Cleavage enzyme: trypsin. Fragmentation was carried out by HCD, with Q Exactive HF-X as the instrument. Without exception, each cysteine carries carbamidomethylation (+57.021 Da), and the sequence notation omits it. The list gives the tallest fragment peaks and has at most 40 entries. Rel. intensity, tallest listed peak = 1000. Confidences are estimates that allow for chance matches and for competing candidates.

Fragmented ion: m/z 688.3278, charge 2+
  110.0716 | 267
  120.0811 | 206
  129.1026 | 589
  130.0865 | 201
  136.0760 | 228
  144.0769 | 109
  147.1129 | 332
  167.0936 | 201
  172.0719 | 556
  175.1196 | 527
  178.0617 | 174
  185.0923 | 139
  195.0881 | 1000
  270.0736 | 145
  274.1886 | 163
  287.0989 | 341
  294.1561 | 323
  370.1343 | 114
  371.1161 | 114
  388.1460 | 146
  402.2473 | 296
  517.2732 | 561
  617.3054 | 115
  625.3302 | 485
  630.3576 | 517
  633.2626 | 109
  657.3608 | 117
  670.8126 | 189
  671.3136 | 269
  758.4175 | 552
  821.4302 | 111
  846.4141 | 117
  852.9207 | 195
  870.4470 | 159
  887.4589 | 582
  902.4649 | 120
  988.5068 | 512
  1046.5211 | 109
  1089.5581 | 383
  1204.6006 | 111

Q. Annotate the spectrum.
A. 175.1196 y1 +R; 274.1886 y2 +V; 402.2473 y3 +Q; 517.2732 y4 +D; 630.3576 y5 +I; 758.4175 y6 +Q; 887.4589 y7 +E; 988.5068 y8 +T; 1089.5581 y9 +T; 172.0719 b2 +NG; 287.0989 b3 +D; 388.1460 b4 +T; 270.0736 b3-17; 370.1343 b4-18; 371.1161 b4-17; 144.0769 a2

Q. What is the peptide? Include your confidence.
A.
#1 NGDTTEQIDQVR	99%

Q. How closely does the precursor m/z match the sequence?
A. By calculation the m/z is 688.3260, which means an error of +2.6 ppm.

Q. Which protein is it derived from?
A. CBS domain-containing protein (Esi_0060_0117, D8LQV3), residues 280 to 291.